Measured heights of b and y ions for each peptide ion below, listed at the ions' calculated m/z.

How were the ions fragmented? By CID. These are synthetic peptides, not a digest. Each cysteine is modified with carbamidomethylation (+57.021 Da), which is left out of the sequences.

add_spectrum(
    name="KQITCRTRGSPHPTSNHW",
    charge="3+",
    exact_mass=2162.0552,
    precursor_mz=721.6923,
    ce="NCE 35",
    MZ=[205.097,257.161,272.119,316.165,322.643,342.156,371.169,456.199,471.293,522.790,543.231,551.301,560.252,594.817,631.323,638.302,643.343,644.279,688.826,711.873,741.331,760.399,766.877,787.424,846.892,854.439,878.390,888.472,897.416,911.460,953.958,975.443,979.990,1017.987,1044.573,1062.475,1101.595,1119.497,1275.598,1285.679,1376.645],
    RelativeIntensity=[1,1,1,1,1,4,1,2,1,2,4,1,2,6,3,23,7,100,10,83,17,1,1,1,3,4,1,5,6,77,15,3,61,31,1,1,1,1,1,1,1],
    assignment=["y1","b2","y4^2","b5^2","y5^2","y2","y6^2","y3","b4","b8^2","y4","b9^2","y10^2","b10^2","b5","y11^2","b11^2","y5","y12^2","b12^2","y6","b13^2","y13^2","b6","y14^2","b15^2","y7","b7","y15^2","b16^2","y16^2","y8","b17^2","y17^2","b8","y9","b9","y10","y11","b11","y12"]
)

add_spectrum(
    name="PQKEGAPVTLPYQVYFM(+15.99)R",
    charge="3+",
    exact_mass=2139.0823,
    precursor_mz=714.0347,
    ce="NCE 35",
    MZ=[226.119,242.132,322.154,354.214,366.181,404.222,430.210,469.223,483.256,511.287,540.278,560.268,611.315,616.810,632.286,641.346,667.334,705.375,708.367,731.354,754.909,765.395,807.436,829.424,836.441,859.413,908.484,957.993,983.493,1021.568,1022.476,1119.529,1232.613,1281.684,1333.661,1409.742,1432.729],
    RelativeIntensity=[2,1,3,2,1,6,2,12,2,30,1,100,16,16,29,4,4,10,2,15,7,6,9,2,4,14,8,3,4,52,37,79,3,1,3,1,1],
    assignment=["b2","b4^2","y2","b3","y5^2","b8^2","y6^2","y3","b4","b10^2","b5","y8^2","b6","y9^2","y4","b12^2","y10^2","b13^2","b7","y5","b14^2","y12^2","b8","y14^2","b15^2","y6","b9","y16^2","b17^2","b10","y7","y8","y9","b12","y10","b13","y11"]
)

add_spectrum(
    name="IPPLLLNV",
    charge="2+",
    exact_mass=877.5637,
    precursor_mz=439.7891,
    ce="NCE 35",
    MZ=[211.144,232.129,308.197,345.213,421.281,458.297,534.365,571.381,647.449,668.434,761.492,765.487],
    RelativeIntensity=[6,64,5,55,76,34,93,3,100,6,96,1],
    assignment=["b2","y2","b3","y3","b4","y4","b5","y5","b6","y6","b7","y7"]
)

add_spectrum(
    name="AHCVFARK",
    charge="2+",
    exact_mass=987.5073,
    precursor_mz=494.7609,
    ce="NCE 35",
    MZ=[147.113,209.103,261.163,303.214,308.139,369.134,374.251,459.242,468.202,521.319,615.271,620.388,686.308,780.419,842.409,917.477],
    RelativeIntensity=[10,65,22,11,8,73,23,61,39,31,26,67,7,100,23,1],
    assignment=["y1","b2","y4^2","y2","b5^2","b3","y3","y7^2","b4","y4","b5","y5","b6","y6","b7","y7"]
)

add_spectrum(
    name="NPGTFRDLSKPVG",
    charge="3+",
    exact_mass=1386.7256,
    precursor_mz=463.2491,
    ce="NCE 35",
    MZ=[175.108,212.103,244.147,269.124,272.160,300.689,337.174,358.203,370.172,394.688,400.255,436.253,487.287,509.788,517.241,558.793,560.311,588.822,600.372,607.320,637.349,656.854,673.342,715.398,788.369,871.500,901.453,988.485],
    RelativeIntensity=[1,13,1,3,8,3,7,2,6,5,9,33,37,32,1,2,35,100,7,2,28,2,1,7,1,1,1,1],
    assignment=["y2","b2","y5^2","b3","y3","y6^2","b6^2","y7^2","b4","b7^2","y4","y8^2","y5","y9^2","b5","b10^2","y10^2","y11^2","y6","b11^2","y12^2","b12^2","b6","y7","b7","y8","b8","b9"]
)

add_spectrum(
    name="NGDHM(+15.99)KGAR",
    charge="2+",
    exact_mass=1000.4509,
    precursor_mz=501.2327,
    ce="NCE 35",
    MZ=[172.072,175.119,216.140,246.156,286.100,287.099,289.658,303.178,350.148,358.187,378.658,414.177,415.701,424.158,431.272,444.211,571.193,578.308,699.288,715.367,756.309,827.346,830.394,887.415],
    RelativeIntensity=[2,9,1,3,1,4,2,14,1,100,1,6,18,7,14,23,5,13,5,13,4,6,3,6],
    assignment=["b2","y1","y4^2","y2","b5^2","b3","y5^2","y3","b6^2","y6^2","b7^2","b8^2","y7^2","b4","y4","y8^2","b5","y5","b6","y6","b7","b8","y7","y8"]
)

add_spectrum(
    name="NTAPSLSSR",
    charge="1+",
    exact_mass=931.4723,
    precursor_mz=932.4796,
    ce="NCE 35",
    MZ=[262.151,287.135,349.183,384.188,462.267,471.220,549.299,584.304,646.352,671.336,717.389,758.368,818.437],
    RelativeIntensity=[4,3,23,3,17,9,23,6,100,5,55,7,29],
    assignment=["y2","b3","y3","b4","y4","b5","y5","b6","y6","b7","y7","b8","y8"]
)

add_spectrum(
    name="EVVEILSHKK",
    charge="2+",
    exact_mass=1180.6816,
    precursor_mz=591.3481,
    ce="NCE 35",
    MZ=[229.118,275.208,328.187,363.237,412.267,427.758,454.248,457.229,477.293,499.299,518.295,526.827,570.313,612.383,683.397,725.467,770.429,854.509,907.488,953.578,1035.583,1052.646],
    RelativeIntensity=[37,12,8,7,11,3,2,23,63,69,16,20,26,100,11,60,3,71,16,55,64,1],
    assignment=["b2","y2","b3","y6^2","y3","y7^2","b8^2","b4","y8^2","y4","b9^2","y9^2","b5","y5","b6","y6","b7","y7","b8","y8","b9","y9"]
)

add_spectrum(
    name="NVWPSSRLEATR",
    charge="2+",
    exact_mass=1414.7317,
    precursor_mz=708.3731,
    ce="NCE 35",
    MZ=[214.119,276.167,347.204,373.219,400.198,414.212,416.735,460.251,476.246,497.251,508.778,535.275,570.793,589.330,601.817,651.352,671.315,745.432,827.416,832.464,919.496,940.500,1016.548,1069.542,1140.580,1202.628,1241.627],
    RelativeIntensity=[9,5,72,10,42,1,7,5,13,4,64,3,4,30,100,37,5,3,14,3,5,5,44,84,9,8,28],
    assignment=["b2","y2","y3","y6^2","b3","b7^2","y7^2","y8^2","y4","b4","y9^2","b9^2","b10^2","y5","y10^2","y11^2","b6","y6","b7","y7","y8","b8","y9","b9","b10","y10","b11"]
)

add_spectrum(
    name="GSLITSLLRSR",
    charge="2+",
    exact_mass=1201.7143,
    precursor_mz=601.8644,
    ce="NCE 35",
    MZ=[175.119,258.145,262.151,322.714,366.230,371.229,416.754,418.252,471.293,472.277,473.296,529.838,531.336,559.309,573.354,644.420,672.393,731.452,785.477,832.500,941.578,945.584,1028.610,1058.668,1145.700],
    RelativeIntensity=[15,41,42,5,17,20,43,21,42,33,43,43,40,38,66,23,10,39,6,100,67,17,51,2,1],
    assignment=["y1","b3","y2","y5^2","y6^2","b4","y7^2","y3","b9^2","b5","y8^2","y9^2","y4","b6","y10^2","y5","b7","y6","b8","y7","b9","y8","b10","y9","y10"]
)